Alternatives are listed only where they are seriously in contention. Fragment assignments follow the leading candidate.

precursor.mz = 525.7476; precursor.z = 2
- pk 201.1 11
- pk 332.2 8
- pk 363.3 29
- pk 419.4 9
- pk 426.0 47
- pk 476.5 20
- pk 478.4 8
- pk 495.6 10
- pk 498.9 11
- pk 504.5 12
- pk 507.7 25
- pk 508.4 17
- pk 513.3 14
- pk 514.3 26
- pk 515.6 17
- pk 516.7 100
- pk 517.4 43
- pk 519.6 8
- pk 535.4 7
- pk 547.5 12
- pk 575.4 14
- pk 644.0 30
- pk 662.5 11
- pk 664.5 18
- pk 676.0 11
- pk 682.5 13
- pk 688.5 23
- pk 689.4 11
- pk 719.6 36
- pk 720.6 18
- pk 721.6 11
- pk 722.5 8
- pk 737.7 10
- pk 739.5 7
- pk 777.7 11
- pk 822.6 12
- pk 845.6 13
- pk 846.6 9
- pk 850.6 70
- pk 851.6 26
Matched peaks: 363.3 = y3 +STR | 476.5 = y4 +I | 547.5 = y5 +A | 662.5 = y6 +D | 719.6 = y7 +G | 850.6 = y8 +M | 426.0 = y8(2+) | 201.1 = b2 +AE | 332.2 = b3 +M | 504.5 = b5 +GD | 575.4 = b6 +A | 688.5 = b7 +I | 516.7 = p-H2O(2+) | 689.4 = b7 13C | 720.6 = y7 13C | 851.6 = y8 13C
Top candidate: AEMGDAISTR
Conf.: 0.99
Modifications: none
Chemical formula: C41H71N13O17S
Calculated mass: 1049.4812 Da
Intensity explained: 56%
Cleavages seen: 6 of 9
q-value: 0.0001
Observed mass: 1049.481 Da
Residues the ladder does not order: A1-E2, S8-R10

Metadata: In terms of species, the sample is from Selaginella moellendorffii. The sample: run type: fraction series; material: green tissue; extract: native protein extract, size exclusion chromatography; fraction: SEC fraction 20. Protein cleavage by trypsin. The instrument was Orbitrap Fusion Lumos. Low-resolution MS/MS; allow 0.5 m/z on fragment masses.